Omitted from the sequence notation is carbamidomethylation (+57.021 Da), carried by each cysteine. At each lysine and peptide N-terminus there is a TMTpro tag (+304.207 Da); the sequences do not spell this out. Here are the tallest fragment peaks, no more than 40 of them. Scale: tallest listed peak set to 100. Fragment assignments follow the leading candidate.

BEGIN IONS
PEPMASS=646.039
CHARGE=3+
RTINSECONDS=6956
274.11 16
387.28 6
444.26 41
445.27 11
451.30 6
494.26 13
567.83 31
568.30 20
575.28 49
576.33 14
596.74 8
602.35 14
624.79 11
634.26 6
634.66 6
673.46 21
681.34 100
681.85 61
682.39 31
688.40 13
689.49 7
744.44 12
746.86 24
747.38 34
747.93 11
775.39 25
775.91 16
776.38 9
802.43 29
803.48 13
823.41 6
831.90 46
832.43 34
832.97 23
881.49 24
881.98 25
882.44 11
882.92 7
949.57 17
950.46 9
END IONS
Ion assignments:
m/z 274.11: y2 +VR
m/z 387.28: y3 +I
m/z 444.26: y4 +G
m/z 575.28: y5 +M
m/z 688.40: y6 +I
m/z 802.43: y7 +N
m/z 949.57: y8 +F
m/z 596.74: y10 2+ +DQ
m/z 602.35: b3 +LLA
m/z 673.46: b4 +A
m/z 744.44: b5 +A
m/z 494.26: b7 2+ +DQ
m/z 567.83: b8 2+ +F
m/z 624.79: b9 2+ +N
m/z 681.34: b10 2+ +I
m/z 747.38: b11 2+ +M
m/z 775.39: b12 2+ +G
m/z 831.90: b13 2+ +I
m/z 881.98: b14 2+ +V
m/z 445.27: y4 13C
m/z 576.33: y5 13C
m/z 689.49: y6 13C
m/z 803.48: y7 13C
m/z 950.46: y8 13C
Peptide: LLAAADQFNIMGIVR (prob. 99%)
Modified residues: only the fixed ones; Chemical formula: C81[13C]7H147N21[15N]2O23S; Intensity explained: 66%; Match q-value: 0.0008; Source protein: Kelch-like protein 10 (KLHL10, G7NIJ7); Residues whose order the peaks leave open: L1-A3, D6-Q7

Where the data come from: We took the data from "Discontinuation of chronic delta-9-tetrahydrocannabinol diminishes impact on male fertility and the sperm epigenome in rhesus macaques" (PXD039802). The analysed material came from Macaca mulatta. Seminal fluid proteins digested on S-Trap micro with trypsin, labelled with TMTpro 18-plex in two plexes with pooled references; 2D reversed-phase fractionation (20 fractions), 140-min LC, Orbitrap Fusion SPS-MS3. Sample conditions: run type: fraction series; material: seminal fluid; mixed conditions: pre-THC, moderate THC, heavy THC and post-discontinuation samples plus pooled reference. The sample was digested using trypsin. Instrument for these spectra: Orbitrap Fusion. Fragment tolerance: 0.5 m/z.